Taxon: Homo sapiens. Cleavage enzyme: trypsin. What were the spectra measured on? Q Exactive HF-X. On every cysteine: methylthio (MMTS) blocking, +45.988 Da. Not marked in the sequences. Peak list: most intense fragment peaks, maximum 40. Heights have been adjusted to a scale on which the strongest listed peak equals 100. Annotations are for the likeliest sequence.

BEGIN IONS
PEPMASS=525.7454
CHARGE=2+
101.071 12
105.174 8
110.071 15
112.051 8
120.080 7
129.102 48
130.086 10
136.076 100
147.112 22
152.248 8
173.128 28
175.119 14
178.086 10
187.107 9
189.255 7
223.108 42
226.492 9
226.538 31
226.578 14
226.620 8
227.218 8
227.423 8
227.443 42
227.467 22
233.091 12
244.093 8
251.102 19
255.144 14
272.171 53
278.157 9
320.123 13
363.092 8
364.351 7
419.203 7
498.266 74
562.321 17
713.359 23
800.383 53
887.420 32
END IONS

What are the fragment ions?
175.12 (y1) | 272.17 (y2) | 498.27 (y4) | 713.36 (y6) | 800.38 (y7) | 887.42 (y8) | 251.10 (b2) | 255.14 (y2-NH3) | 233.09 (b2-H2O) | 320.12 (b3-H2O) | 223.11 (a2) | 101.07 (imm Q) | 136.08 (imm Y)

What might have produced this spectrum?
1) YSSSQPEPR - 0.99

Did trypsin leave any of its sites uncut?
Missed cleavages: none.